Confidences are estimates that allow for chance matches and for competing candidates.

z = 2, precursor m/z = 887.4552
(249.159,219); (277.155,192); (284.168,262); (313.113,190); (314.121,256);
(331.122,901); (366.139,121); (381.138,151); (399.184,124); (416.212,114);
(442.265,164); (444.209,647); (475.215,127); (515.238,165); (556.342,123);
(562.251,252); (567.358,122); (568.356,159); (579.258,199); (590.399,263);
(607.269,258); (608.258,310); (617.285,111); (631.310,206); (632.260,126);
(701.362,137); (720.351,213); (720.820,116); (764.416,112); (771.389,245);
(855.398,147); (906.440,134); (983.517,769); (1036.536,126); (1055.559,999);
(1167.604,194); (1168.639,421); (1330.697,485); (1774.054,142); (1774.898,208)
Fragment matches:
ion	m/z
y(2)	284.168
y(5)	567.358
y(9)	983.517
y(12)	1330.697
b(3)	331.122
b(4)	444.209
b(5)	607.269
b(6)	720.351
y(10)-H2O	1036.536
b(3)-H2O	313.113
a(4)	416.212
ID: DTNIYLAGTEEGLIHK - 90%
Chemical formula: C78H124N20O27; Theoretical neutral mass: 1772.8945 Da; Mass error: +0.8 ppm; Species: Mus musculus

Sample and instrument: The sample originates from Mus musculus. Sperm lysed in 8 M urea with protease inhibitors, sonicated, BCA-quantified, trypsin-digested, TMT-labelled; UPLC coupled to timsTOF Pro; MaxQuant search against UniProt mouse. Sample details: material: sperm from caudal epididymis; time: 8 weeks old; multiplexed genotypes: Tmem232 knockout and wild type. The digest was prepared with trypsin. The measurements were made on timsTOF Pro. These are deconvoluted peaks, so an ion of higher charge, the precursor included, can appear at its 1+ m/z.